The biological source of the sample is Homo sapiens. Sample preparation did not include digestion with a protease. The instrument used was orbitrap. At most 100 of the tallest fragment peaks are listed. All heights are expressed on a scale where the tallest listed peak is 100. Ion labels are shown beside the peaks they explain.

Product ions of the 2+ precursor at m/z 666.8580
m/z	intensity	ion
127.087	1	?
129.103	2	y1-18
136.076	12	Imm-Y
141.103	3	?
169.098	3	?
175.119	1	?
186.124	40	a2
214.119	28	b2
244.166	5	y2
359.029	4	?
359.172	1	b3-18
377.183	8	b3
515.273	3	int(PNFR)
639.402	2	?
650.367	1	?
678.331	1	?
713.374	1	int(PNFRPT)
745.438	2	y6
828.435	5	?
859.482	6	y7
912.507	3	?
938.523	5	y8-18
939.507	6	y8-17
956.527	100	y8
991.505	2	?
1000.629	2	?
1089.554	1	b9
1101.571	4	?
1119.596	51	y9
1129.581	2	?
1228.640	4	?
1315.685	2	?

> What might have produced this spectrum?
NVYPNFRPTPK (confidence 0.99)

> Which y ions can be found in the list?
y2, y6, y7, y8 and y9.

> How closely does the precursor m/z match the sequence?
That is an error of +2.1 ppm, since the calculated m/z is 666.8566.